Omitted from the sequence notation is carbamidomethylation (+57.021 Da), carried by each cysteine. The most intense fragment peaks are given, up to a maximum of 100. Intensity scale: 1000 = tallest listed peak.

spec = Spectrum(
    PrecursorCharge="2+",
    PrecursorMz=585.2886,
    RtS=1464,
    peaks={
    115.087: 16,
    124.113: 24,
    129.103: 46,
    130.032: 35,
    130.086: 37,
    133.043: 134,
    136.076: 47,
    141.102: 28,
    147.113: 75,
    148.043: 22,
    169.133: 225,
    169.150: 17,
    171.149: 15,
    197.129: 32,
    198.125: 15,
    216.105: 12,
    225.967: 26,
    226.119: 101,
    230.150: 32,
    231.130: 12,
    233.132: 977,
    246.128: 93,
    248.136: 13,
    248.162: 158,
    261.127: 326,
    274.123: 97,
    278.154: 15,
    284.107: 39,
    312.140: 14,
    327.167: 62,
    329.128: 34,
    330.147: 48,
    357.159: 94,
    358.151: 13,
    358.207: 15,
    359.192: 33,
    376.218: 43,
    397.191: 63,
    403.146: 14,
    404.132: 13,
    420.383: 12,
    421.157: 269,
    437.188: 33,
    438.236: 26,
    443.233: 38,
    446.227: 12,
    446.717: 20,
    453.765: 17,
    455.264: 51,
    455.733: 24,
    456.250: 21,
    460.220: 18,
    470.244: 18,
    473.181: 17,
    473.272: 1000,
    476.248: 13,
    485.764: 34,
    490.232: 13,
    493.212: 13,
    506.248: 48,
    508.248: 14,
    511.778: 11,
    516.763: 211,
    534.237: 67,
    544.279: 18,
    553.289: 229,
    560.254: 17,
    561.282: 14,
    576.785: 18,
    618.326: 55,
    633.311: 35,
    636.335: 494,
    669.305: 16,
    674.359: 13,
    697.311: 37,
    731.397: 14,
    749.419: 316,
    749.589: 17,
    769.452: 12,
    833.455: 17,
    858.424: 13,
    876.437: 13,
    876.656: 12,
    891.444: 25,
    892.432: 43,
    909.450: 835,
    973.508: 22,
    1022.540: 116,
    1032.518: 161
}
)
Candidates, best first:
1) M[Oxidation]LCIYPQTK [secure]
Chemical formula: C51H84N12O15S2
Calculated monoisotopic mass: 1168.5621 Da
Backbone bonds with an ion: 8 of 8
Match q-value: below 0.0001
Protein match: Hemoglobin subunit alpha-1 (F2P81_022087, A0A2U9CLD1)
Species: Scophthalmus maximus
Measured neutral mass: 1168.563 Da
Fragment matches:
- y1-18, 129.103
- y1-17, 130.086
- Imm-C(cam), 133.043
- Imm-Y, 136.076
- y1, 147.113
- b2-64, 197.129
- int. PQ-28, 198.125
- int. PQ, 226.119
- y2-18, 230.150
- a2, 233.132
- int. LC-28, 246.128
- y2, 248.162
- b2, 261.127
- int. LC, 274.123
- int. PQT, 327.167
- b3-64, 357.159
- y3-18, 358.207
- y3-17, 359.192
- y3, 376.218
- b3-18, 403.146
- b3, 421.157
- int. CIY, 437.188
- y7-18^2, 446.227
- y7-17^2, 446.717
- y4-18, 455.264
- y4-17, 456.250
- b4-64, 470.244
- y4, 473.272
- int. YPQT, 490.232
- a4, 506.248
- b4, 534.237
- prec-64^2, 553.289
- y5-18, 618.326
- b5-64, 633.311
- y5, 636.335
- a5, 669.305
- b5, 697.311
- y6, 749.419
- y7-18, 891.444
- y7, 909.450
- y8, 1022.540

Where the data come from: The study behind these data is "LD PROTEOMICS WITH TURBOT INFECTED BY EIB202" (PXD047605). Organism: Scophthalmus maximus. Conditions of this sample: material: liver lipid droplets; time: 48 hours post-injection; treatment: PBS injection (control). The digest was prepared with trypsin. Instrument: Q Exactive HF; fragmentation: HCD.